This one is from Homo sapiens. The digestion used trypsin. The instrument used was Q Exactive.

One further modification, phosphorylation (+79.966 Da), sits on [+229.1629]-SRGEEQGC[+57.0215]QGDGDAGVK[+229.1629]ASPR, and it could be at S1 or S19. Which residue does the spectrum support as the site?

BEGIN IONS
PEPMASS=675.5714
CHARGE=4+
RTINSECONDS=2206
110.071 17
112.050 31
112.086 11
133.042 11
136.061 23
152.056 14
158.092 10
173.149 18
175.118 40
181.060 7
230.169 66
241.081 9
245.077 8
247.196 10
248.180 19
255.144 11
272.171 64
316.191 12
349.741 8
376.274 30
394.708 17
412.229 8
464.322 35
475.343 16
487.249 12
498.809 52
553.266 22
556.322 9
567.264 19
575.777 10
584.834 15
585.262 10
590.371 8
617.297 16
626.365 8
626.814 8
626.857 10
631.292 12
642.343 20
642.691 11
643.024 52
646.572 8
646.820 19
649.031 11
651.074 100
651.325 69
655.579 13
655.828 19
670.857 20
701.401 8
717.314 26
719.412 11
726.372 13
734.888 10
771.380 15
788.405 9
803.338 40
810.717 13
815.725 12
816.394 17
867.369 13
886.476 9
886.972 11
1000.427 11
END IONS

The residue carrying it is S19: [+229.1629]-SRGEEQGC[+57.0215]QGDGDAGVK[+229.1629]AS[+79.9663]PR. The assignment to S19 agrees with b8(2+) at 567.264, b11(2+) at 717.314 and b13(2+) at 803.338, while the assignment to S1 does not.

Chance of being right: 99%
Peak annotations: 112.086 [imm(R-NH3)], 133.042 [imm(C(cam))], 158.092 [y1-NH3], 175.118 [y1], 230.169 [tag ion], 255.144 [y2-NH3], 272.171 [y2], 394.708 [b5(2+)], 412.229 [y4-H3PO4], 487.249 [b7(2+)], 498.809 [y8-H3PO4(2+)], 556.322 [y9-H3PO4(2+)], 567.264 [b8(2+)], 584.834 [y10-H3PO4(2+)], 631.292 [b9(2+)], 642.343 [b4-NH3], 651.074 [precursor-H3PO4(4+)], 651.325 [precursor-H3PO4(4+) isotope], 670.857 [y12-H3PO4(2+)], 717.314 [b11(2+)], 734.888 [y13-H3PO4(2+)], 771.380 [b5-NH3], 788.405 [b5], 803.338 [b13(2+)], 867.369 [b15(2+)]